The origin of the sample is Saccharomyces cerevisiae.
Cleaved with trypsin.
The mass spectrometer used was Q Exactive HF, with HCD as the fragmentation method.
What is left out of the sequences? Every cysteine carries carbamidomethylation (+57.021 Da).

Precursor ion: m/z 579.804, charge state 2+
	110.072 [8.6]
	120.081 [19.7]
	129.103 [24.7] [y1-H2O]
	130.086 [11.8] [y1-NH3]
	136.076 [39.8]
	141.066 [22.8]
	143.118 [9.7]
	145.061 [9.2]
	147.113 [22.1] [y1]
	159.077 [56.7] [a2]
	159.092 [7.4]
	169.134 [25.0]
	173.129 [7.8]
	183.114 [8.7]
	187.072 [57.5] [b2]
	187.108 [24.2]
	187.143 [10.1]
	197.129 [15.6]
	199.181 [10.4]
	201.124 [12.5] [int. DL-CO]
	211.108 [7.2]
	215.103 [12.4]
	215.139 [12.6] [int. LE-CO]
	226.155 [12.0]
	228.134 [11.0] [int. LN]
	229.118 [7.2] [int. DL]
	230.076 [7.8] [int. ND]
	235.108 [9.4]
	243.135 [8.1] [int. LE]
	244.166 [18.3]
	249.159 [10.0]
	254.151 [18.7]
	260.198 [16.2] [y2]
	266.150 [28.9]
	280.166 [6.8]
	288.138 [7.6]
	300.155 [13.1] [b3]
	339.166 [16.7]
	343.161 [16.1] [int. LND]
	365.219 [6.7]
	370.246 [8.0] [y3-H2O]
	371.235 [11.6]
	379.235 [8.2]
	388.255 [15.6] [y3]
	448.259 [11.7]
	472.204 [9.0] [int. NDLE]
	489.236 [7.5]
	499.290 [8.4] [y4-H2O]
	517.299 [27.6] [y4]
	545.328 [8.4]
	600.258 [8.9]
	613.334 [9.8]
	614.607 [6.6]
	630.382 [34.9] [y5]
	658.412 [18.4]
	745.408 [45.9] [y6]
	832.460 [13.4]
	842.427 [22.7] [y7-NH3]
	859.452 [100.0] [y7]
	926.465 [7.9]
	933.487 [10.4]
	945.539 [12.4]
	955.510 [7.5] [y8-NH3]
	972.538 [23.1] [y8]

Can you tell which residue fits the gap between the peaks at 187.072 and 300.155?
The difference is 113.083, which corresponds to leucine or isoleucine (L/I), residue mass 113.084.

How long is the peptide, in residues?
10 residues in total.

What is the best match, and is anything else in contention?
DALNDLEQLK - 99%

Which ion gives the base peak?
m/z: 859.452 | Ion: y7 | Description: the last 7 residues (NDLEQLK), charge 1+